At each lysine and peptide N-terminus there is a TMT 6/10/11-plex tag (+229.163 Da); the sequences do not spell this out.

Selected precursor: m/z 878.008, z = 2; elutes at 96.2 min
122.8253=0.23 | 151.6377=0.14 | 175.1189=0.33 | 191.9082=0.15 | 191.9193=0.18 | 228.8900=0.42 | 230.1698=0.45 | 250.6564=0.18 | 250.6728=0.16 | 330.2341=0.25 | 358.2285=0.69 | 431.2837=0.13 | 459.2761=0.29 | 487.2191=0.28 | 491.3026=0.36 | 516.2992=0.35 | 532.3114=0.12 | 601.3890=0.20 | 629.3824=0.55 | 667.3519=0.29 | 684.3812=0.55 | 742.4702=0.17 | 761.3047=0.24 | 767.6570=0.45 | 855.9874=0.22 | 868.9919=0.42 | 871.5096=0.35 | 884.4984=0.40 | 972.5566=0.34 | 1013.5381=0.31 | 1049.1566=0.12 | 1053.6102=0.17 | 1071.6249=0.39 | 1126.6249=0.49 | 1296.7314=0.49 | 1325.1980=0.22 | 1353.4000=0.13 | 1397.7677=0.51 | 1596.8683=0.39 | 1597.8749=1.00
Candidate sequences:
- QTGILETVPGAAGGVR, probability 0.99
Mods: only the fixed ones
Formula: C73[13C]4H132N21[15N]O24
Share of listed intensity explained: 62%
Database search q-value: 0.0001
Protein: Pur operon repressor (purR, A0A7Y7QFK4)
Organism: Lacticaseibacillus rhamnosus
Peak annotations: y1 175.1189 | whole tag 230.1698 | a1 330.2341 | b1 358.2285 | a2 431.2837 | b2 459.2761 | b3 516.2992 | a4 601.3890 | b4 629.3824 | y8-NH3 667.3519 | y8 684.3812 | b5 742.4702 | prec-H2O^2+ 868.9919 | b6 871.5096 | y10 884.4984 | b7 972.5566 | y11 1013.5381 | b8-H2O 1053.6102 | b8 1071.6249 | y12 1126.6249 | b11 1296.7314 | y15 1397.7677

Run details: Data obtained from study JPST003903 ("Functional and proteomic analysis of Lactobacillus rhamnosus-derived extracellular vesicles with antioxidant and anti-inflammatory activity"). Sample from Lacticaseibacillus rhamnosus. Recorded for this sample: strain: BS-Pro-8 (KCTC 15876BP); material: bacterial vesicles (extracellular vesicles and cell-derived vesicles, pooled); method: TMT 6-plex, nano-LC C18, Orbitrap Exploris 480; tmt channels: extracellular vesicles and cell-derived vesicles. Enzyme: trypsin. Which fragmentation method? HCD.